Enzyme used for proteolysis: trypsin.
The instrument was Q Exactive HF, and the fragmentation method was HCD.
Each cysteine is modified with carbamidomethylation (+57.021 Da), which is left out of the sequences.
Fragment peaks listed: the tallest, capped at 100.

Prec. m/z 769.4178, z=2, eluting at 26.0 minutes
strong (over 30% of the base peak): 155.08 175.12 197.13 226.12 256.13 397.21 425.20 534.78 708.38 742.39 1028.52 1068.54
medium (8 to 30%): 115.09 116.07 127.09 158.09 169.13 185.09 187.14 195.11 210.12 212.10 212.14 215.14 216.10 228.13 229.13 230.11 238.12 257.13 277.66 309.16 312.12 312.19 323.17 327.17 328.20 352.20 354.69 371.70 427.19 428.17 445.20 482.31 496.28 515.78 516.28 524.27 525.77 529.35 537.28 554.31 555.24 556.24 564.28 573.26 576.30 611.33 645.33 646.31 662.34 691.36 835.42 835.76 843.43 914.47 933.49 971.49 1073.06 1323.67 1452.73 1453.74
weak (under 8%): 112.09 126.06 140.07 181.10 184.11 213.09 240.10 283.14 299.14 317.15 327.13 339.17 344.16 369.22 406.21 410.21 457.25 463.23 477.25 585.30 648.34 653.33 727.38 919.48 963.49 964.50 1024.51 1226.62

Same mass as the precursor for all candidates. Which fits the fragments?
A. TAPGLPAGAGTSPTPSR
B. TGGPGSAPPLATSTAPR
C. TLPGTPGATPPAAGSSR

TLPGTPGATPPAAGSSR, candidate C. Matched b and y ion counts: 2 for A, 4 for B and 17 for C.

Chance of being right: 0.90
Explained peaks: imm R-NH3 = 112.09; y1-NH3 = 158.09; y1 = 175.12; a2 = 187.14; b2-H2O = 197.13; GAT-H2O internal = 212.10; b2 = 215.14; AGS internal = 216.10; PGA internal = 226.12; GAT internal = 230.11; PGT-H2O internal = 238.12; PGT internal = 256.13; b3 = 312.19; TPGA internal = 327.17; y8^2 = 371.70; y4 = 406.21; y5 = 477.25; y12-H2O^2 = 525.77; y12^2 = 534.78; y13-H2O^2 = 576.30; y13^2 = 585.30; y7 = 645.33; y15-H2O^2 = 653.33; y15^2 = 662.34; y8 = 742.39; y9 = 843.43; y10 = 914.47; y11 = 971.49; y12 = 1068.54; y14 = 1226.62; y15 = 1323.67